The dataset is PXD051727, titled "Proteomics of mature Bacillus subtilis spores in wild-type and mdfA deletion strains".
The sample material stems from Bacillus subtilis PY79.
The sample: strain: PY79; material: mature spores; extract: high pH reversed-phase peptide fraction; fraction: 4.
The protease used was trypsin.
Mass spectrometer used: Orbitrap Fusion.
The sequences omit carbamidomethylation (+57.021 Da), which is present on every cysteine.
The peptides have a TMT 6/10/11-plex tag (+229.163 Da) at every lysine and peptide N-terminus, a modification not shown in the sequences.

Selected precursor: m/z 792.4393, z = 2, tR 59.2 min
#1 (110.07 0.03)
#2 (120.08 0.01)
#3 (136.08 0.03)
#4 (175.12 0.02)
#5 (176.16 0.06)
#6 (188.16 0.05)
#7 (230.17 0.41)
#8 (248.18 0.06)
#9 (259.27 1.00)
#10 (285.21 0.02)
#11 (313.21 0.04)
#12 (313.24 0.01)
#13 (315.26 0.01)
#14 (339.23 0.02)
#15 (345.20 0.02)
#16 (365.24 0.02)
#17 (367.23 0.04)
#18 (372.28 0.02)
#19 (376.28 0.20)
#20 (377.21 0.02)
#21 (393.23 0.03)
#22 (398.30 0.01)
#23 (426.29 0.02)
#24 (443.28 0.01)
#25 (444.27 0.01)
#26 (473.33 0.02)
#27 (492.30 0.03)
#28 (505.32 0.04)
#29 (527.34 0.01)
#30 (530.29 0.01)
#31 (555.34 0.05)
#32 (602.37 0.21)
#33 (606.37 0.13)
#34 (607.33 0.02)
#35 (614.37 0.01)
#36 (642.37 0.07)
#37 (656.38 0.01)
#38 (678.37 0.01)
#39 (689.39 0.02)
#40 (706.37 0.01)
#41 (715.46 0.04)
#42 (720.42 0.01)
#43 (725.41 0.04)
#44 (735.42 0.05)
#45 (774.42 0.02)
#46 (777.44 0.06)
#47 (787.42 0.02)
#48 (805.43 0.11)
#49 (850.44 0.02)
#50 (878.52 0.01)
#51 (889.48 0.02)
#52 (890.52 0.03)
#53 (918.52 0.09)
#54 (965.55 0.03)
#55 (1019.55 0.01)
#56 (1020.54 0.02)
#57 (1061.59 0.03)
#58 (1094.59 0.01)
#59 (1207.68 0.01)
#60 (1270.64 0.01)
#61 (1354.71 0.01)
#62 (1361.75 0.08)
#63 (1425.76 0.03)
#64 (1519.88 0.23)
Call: M[Oxidation]LESYLPEK [0.99]
Modifications: oxidation on M1
Chemical formula: C66[13C]8H120N12[15N]2O21S
Calculated mass: 1582.8682 Da
Error: -2.6 ppm
Intensity explained: 36%
Backbone bonds with an ion: 8 of 8
Organism: Bacillus subtilis
Measured neutral mass: 1582.864 Da
Residues whose order the peaks leave open: none
Interpreted peaks: 230.17 is cleaved tag; 602.37 is y3; 376.28 is y1; 805.43 is b5-CH4SO; 918.52 is b6-CH4SO; 642.37 is b4-CH4SO; 555.34 is b3-CH4SO; 715.46 is y4; 505.32 is y2; 965.55 is y6; 136.08 is immonium Y; 426.29 is b2-CH4SO; 377.21 is b1; 1094.59 is y7; 878.52 is y5; 706.37 is b4; 1207.68 is y8